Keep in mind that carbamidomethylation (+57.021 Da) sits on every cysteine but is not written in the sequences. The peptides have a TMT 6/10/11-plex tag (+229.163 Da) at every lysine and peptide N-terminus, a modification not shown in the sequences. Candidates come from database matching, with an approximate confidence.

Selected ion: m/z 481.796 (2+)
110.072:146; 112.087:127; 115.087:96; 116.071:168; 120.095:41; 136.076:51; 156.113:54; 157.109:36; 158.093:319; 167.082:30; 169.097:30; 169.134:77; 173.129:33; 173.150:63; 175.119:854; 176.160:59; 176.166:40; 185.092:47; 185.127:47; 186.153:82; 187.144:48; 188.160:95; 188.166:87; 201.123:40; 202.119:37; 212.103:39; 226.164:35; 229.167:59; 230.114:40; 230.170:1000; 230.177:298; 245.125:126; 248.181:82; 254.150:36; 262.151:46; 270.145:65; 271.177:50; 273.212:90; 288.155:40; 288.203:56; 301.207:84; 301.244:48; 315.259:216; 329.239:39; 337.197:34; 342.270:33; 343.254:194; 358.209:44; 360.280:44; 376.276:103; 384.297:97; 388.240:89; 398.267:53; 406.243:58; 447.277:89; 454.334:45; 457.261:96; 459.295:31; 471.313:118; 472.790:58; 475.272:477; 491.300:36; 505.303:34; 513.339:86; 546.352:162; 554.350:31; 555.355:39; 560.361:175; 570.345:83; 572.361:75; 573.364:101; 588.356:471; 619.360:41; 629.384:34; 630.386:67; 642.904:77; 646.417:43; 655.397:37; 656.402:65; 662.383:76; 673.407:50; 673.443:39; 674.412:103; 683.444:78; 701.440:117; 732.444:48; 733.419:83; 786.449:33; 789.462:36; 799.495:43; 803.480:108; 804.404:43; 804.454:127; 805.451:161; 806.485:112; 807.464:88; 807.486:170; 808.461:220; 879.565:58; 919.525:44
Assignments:
mz,ion
175.119,y1
262.151,y2
662.383,y6
301.207,b1
388.240,b2
475.272,b3
588.356,b4
701.440,b5
157.109,y1-H2O
158.093,y1-NH3
245.125,y2-NH3
358.209,y3-NH3
457.261,b3-H2O
570.345,b4-H2O
273.212,a1
447.277,a3
560.361,a4
673.443,a5
472.790,prec-H2O^2
270.145,internal SSL-H2O
288.155,internal SSL
112.087,imm R-NH3
230.170,tag ion
Candidate: ASSLLSR
Probability: 95%
PTMs: only the fixed ones; Formula: C38[13C]4H76N11[15N]O13; Monoisotopic mass: 961.5759 Da; From protein: Protein PRRC2A (PRRC2A, P48634); Species: Homo sapiens; Observed mass: 961.577 Da

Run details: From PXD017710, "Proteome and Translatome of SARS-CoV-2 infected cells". Derived from Homo sapiens. Sample details: run type: fraction series; material: cells; fraction: 6. The sample was digested using trypsin. Peptides were fragmented with HCD and the spectra were recorded on Q Exactive HF.